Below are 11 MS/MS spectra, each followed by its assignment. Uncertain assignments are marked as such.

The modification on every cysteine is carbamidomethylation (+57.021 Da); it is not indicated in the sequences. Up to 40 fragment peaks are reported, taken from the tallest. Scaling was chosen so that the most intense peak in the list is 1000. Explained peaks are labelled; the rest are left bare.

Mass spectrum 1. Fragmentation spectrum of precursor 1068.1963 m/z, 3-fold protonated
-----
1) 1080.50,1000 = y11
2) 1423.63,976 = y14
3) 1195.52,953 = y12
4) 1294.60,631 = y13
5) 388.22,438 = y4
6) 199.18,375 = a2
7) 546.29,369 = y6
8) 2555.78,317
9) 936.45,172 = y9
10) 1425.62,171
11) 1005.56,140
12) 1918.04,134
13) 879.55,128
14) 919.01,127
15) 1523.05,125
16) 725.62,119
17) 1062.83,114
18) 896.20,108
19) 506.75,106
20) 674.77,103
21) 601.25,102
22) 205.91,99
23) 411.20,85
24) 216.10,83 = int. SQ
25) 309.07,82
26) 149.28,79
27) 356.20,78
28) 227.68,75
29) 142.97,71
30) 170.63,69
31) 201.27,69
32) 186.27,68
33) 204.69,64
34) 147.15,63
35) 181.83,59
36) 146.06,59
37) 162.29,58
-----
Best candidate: LISQTGPVHAPIFTMSVEVDGSNFEASGPSK (prob. 60%); else another sequence or form (prob. 40%)

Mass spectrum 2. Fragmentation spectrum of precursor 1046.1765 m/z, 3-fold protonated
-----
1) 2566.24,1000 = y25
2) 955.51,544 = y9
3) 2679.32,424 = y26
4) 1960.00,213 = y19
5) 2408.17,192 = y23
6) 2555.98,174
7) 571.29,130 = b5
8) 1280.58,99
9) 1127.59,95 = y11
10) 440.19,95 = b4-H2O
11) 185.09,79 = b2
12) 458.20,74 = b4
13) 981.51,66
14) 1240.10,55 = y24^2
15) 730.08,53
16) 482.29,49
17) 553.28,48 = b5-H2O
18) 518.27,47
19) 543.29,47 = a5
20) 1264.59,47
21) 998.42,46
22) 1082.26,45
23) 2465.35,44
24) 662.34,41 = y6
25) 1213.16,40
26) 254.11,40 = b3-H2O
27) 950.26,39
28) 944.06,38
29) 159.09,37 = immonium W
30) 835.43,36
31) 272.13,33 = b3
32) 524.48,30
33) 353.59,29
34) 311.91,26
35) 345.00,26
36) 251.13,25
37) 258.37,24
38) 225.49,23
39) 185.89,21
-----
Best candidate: SPSWISASMTEPLEHAEGVATPPVGEVTEK (prob. 90%)

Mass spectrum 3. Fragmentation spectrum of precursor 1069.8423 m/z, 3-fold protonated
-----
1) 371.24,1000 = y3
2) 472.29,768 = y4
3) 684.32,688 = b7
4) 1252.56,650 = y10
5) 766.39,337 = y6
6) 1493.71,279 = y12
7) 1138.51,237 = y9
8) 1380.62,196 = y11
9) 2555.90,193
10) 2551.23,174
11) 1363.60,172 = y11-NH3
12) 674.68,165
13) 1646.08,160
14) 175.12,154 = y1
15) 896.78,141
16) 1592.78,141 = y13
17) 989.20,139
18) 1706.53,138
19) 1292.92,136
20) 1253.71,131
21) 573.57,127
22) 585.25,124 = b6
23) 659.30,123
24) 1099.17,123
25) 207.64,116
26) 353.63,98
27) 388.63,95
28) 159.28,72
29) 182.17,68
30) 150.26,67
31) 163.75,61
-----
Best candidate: ESDPGVVTQDVNTTTAVLQNENEYMTPVR (prob. 90%)

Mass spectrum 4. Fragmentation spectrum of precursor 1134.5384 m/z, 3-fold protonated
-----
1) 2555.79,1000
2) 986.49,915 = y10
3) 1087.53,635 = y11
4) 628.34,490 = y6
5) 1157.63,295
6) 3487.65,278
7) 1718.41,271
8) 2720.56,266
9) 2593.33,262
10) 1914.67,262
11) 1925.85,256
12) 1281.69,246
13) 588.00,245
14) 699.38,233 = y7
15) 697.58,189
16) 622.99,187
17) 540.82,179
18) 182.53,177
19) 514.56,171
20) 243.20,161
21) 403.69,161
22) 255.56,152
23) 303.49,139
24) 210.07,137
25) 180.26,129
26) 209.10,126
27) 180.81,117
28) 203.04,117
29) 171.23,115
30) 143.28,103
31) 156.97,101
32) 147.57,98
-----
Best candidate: DAGADKIDWGDDAAAASEITVLETGTEAPEGVAR (prob. 60%); else another sequence or form (prob. 40%)

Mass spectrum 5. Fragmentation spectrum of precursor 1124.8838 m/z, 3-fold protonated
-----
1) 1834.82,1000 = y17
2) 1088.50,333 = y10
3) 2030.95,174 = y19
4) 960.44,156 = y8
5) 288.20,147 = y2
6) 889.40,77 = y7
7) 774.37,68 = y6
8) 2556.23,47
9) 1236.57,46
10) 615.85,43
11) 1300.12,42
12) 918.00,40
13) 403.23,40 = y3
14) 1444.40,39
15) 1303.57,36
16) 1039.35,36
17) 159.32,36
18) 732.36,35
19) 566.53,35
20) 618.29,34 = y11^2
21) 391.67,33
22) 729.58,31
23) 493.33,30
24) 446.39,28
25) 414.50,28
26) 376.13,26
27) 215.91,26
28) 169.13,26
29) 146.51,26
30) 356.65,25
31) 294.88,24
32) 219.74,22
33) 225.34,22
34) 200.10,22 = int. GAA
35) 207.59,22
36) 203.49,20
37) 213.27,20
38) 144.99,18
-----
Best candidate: FLAVSQNPGDVLTPVPTGSQEFGAADQQDDLR (prob. 90%)

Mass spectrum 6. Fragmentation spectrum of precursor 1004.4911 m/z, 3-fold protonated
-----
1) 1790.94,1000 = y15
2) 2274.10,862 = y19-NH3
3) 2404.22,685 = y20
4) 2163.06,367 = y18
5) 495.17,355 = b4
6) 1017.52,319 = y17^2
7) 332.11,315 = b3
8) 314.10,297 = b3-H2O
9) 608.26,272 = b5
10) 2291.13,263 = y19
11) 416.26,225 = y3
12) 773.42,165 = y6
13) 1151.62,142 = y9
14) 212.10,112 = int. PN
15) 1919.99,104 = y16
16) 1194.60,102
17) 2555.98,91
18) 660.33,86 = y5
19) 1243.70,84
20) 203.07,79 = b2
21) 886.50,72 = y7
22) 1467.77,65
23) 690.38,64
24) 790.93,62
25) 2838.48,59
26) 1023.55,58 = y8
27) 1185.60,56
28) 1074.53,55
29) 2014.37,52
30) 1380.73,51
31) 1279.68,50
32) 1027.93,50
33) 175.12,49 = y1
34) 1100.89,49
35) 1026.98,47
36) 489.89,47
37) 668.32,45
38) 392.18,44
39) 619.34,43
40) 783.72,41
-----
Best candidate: DSEYLLQENEPNLSLDQHLLEDLQR (prob. 99%)

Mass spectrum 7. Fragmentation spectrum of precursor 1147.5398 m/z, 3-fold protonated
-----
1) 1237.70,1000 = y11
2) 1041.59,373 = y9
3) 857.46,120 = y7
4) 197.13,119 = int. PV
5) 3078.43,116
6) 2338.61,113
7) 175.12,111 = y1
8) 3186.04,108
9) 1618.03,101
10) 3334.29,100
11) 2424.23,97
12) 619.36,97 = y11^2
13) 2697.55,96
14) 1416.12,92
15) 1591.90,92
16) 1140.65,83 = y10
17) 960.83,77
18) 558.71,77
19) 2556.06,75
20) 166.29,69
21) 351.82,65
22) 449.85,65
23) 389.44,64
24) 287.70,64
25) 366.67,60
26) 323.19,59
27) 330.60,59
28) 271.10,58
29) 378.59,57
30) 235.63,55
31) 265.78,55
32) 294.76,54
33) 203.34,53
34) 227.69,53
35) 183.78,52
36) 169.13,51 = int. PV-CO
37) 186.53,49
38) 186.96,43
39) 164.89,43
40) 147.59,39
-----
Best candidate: GNNSAVGSNADLTIEEDEEEEPVALQQAQQVR (prob. 60%); else another sequence or form (prob. 40%)

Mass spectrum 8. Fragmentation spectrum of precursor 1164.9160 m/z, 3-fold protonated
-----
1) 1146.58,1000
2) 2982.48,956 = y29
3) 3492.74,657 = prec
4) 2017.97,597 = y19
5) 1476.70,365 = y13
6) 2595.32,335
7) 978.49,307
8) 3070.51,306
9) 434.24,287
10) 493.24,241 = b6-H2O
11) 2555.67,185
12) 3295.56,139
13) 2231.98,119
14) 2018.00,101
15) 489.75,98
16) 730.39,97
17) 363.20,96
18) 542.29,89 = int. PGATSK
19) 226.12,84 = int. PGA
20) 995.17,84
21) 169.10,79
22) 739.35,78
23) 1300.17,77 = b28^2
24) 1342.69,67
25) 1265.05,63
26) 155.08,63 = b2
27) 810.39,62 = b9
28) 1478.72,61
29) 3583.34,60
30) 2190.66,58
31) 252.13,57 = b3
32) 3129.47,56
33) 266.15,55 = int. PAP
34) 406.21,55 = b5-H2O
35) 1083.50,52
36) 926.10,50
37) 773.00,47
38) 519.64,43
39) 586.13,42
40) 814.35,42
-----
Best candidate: GPPTASPAMSPATPLVPGATSKPGPAPYAMPEYQR (prob. 60%); else another sequence or form (prob. 40%)

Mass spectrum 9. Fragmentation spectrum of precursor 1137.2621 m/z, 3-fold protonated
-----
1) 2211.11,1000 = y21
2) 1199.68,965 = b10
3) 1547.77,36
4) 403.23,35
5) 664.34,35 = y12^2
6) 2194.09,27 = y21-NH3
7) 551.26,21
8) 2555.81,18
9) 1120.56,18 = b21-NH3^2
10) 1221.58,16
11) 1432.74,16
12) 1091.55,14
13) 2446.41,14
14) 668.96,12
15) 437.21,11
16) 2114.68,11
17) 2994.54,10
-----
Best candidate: HPRLRPQSVQSSFPSPPSPSSDVQLTTLAHR (prob. 60%); else another sequence or form (prob. 40%)

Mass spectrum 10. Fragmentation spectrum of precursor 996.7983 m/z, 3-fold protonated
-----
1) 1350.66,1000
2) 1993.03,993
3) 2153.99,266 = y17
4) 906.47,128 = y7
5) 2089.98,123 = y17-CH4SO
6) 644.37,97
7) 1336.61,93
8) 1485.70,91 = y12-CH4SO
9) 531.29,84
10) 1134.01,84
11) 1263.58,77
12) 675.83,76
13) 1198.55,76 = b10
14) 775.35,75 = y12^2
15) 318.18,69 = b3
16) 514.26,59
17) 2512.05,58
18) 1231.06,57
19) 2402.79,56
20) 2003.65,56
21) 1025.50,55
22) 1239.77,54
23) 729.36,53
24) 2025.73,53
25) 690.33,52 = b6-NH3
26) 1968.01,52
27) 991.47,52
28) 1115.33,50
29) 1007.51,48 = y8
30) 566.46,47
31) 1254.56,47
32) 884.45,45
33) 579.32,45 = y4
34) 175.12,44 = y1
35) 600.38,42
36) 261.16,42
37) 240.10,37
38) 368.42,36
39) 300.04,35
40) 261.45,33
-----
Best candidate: IGFFNQQYAEQLHM(+15.99)EETPTEYLQR (prob. 90%)

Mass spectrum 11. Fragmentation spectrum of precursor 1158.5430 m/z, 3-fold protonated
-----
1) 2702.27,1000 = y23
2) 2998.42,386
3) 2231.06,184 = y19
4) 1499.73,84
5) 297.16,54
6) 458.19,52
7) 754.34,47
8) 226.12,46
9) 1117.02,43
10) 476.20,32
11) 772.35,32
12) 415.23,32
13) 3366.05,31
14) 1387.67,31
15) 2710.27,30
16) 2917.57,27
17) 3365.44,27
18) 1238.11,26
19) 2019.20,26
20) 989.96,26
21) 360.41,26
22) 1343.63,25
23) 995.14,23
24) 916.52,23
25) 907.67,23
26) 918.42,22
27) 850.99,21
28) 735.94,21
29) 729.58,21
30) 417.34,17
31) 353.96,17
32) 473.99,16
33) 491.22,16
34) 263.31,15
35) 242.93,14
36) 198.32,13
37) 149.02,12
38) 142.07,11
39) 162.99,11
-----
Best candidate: ENGLDDQLMNLALLSSPEDM(+15.99)IEAARYYEEK (prob. 55%); else ENGLDDQLM(+15.99)NLALLSSPEDMIEAARYYEEK (prob. 5%); else another sequence or form (prob. 40%)
The site of the modification is ambiguous.

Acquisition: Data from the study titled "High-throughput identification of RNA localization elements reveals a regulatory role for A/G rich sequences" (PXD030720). The sample was sourced from Mus musculus. The study identifies RNA sequence elements in mouse 3′ UTRs that direct transcripts to neurites, using a massively parallel reporter assay in neuronal cell lines. Proteins binding the identified localization elements were found by pull-down with desthiobiotinylated RNA probes from lysates of differentiated CAD or N2a cells, followed by LC-MS/MS. The proteins underwent trypsin digestion. These spectra were measured on Q Exactive HF. These are deconvoluted peaks, so an ion of higher charge, the precursor included, can appear at its 1+ m/z.